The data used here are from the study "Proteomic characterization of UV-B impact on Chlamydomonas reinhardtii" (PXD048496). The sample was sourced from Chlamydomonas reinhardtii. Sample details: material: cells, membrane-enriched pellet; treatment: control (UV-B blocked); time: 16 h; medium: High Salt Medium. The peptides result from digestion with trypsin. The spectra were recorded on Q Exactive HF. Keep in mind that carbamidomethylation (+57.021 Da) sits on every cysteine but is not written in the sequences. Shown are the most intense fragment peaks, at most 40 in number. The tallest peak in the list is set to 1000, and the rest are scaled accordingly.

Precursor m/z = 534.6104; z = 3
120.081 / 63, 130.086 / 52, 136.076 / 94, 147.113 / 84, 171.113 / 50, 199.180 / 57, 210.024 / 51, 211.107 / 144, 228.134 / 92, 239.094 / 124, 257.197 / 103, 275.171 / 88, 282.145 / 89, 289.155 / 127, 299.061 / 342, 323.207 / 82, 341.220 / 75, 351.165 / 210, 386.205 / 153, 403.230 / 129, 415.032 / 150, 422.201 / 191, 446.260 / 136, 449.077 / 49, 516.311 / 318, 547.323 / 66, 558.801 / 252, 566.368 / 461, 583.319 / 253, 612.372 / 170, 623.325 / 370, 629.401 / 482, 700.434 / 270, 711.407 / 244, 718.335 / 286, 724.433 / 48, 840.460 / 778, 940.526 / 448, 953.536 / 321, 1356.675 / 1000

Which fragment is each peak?
147.113 -> y1+, 446.260 -> y4+, 583.319 -> y5+, 711.407 -> y6+, 840.460 -> y7+, 953.536 -> y8+, 558.801 -> y9++, 623.325 -> y10++, 130.086 -> y1-NH3+, 1356.675 -> y11-NH3+, 211.107 -> b2-H2O+, 171.113 -> internal-GL, 228.134 -> internal-VQ, 136.076 -> imm(Y)

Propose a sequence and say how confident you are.
1. [Acetyl]-SVQEYIEKHGLEK | 99%

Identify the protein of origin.
phosphopyruvate hydratase (CHLRE_12g513200v5, A8JH98), residues 2 to 14.

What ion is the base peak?
The identity of the m/z 1356.675 peak is y11-NH3+: the last 11 residues (QEYIEKHGLEK), charge 1+ after loss of ammonia.

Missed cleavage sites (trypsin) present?
No cut occurred after K8, so the count is 1.